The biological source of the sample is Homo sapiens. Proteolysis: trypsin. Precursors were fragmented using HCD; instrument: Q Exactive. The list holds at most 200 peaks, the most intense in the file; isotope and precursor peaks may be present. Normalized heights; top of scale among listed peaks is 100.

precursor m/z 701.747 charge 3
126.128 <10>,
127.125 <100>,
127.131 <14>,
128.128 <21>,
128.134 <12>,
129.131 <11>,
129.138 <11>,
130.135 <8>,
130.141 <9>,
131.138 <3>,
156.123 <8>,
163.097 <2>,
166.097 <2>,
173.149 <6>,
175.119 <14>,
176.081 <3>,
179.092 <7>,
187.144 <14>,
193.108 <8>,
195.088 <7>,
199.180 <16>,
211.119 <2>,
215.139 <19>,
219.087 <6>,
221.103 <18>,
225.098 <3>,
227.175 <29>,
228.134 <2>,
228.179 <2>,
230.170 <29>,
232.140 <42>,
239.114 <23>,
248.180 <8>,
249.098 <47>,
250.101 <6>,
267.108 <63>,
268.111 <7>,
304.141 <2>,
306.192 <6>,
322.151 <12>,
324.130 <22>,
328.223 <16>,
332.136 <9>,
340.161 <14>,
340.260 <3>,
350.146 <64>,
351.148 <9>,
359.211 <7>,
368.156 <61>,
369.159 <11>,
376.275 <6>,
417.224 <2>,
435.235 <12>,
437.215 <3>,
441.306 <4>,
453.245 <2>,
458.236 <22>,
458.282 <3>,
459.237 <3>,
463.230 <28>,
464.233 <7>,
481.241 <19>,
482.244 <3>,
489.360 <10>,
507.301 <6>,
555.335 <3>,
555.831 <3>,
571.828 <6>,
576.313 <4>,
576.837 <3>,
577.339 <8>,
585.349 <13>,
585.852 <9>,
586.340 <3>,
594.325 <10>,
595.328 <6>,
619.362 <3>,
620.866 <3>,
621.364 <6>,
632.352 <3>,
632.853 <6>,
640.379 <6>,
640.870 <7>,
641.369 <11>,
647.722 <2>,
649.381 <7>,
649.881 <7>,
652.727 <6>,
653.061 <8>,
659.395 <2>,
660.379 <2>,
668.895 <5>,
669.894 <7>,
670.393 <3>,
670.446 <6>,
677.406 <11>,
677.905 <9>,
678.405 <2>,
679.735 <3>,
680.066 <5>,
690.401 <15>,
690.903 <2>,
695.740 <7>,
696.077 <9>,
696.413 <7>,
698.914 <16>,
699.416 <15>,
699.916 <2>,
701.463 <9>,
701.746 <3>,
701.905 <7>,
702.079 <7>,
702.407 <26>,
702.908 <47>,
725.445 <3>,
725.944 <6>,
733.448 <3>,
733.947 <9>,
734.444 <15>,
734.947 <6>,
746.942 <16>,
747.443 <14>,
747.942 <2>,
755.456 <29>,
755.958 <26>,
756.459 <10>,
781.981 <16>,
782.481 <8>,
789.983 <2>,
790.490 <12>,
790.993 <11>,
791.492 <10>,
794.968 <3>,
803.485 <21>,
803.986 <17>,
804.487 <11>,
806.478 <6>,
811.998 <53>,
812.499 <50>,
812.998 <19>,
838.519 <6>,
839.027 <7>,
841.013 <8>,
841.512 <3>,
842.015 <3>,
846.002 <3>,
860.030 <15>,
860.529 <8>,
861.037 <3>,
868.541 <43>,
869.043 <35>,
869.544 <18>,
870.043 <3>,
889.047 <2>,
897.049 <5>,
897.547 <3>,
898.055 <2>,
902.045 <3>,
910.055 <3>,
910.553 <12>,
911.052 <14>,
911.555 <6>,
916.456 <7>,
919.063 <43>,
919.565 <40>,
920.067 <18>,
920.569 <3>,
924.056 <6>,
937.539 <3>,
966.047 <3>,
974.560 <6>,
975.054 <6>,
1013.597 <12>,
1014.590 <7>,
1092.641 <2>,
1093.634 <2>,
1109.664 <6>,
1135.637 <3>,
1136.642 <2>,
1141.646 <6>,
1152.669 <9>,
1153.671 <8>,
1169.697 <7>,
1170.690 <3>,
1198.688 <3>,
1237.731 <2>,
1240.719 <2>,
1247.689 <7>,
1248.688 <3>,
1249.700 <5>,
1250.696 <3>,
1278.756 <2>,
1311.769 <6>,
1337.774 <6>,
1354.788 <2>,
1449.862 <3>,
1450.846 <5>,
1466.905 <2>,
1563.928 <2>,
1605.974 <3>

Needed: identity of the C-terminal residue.
Residue: arginine (R).

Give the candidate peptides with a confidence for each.
[+42.0106]-SHTILLVQPTK[+229.1629]RPEGR
ID confidence: 0.99

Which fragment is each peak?
175.12 y1, 232.14 y2, 458.24 y4, 1169.70 y8, 585.35 y8++, 649.38 y9++, 698.91 y10++, 755.46 y11++, 812.00 y12++, 868.54 y13++, 919.06 y14++, 267.11 b2, 368.16 b3, 481.24 b4, 594.33 b5, 806.48 b7, 1152.67 y8-NH3, 576.84 y8-NH3++, 640.38 y9-H2O++, 640.87 y9-NH3++, 690.40 y10-NH3++, 746.94 y11-NH3++, 1605.97 y12-NH3, 803.49 y12-NH3++, 860.03 y13-NH3++, 910.06 y14-H2O++, 910.55 y14-NH3++, 249.10 b2-H2O, 350.15 b3-H2O, 463.23 b4-H2O, 576.31 b5-H2O, 239.11 a2, 340.16 a3, 453.25 a4, 695.74 p-H2O+++, 701.75 p+++, 187.14 int(TI-CO), 199.18 int(IL-CO), 215.14 int(TI), 227.18 int(IL), 228.13 int(VQ), 328.22 int(TIL), 340.26 int(ILL), 441.31 int(TILL), 230.17 cleaved tag, 126.13 reporter ion, 127.13 reporter ion, 127.13 reporter ion, 128.13 reporter ion, 128.13 reporter ion, 129.13 reporter ion, 129.14 reporter ion, 130.14 reporter ion, 130.14 reporter ion, 131.14 reporter ion, 228.18 int(IL) M+1, 250.10 b2-H2O M+1, 268.11 b2 M+1, 351.15 b3-H2O M+1, 369.16 b3 M+1, 459.24 y4 M+1, 464.23 b4-H2O M+1, 482.24 b4 M+1, 585.85 y8++ M+1, 595.33 b5 M+1, 649.88 y9++ M+1, 690.90 y10-NH3++ M+1, 696.08 p-H2O+++ M+1, 696.41 p-H2O+++ M+2, 699.42 y10++ M+1, 699.92 y10++ M+2, 747.44 y11-NH3++ M+1, 747.94 y11-NH3++ M+2, 755.96 y11++ M+1, 756.46 y11++ M+2, 803.99 y12-NH3++ M+1, 804.49 y12-NH3++ M+2, 812.50 y12++ M+1, 813.00 y12++ M+2, 860.53 y13-NH3++ M+1, 861.04 y13-NH3++ M+2, 869.04 y13++ M+1, 869.54 y13++ M+2, 870.04 y13++ M+3, 911.05 y14-NH3++ M+1, 911.56 y14-NH3++ M+2, 919.57 y14++ M+1, 920.07 y14++ M+2, 920.57 y14++ M+3, 1153.67 y8-NH3 M+1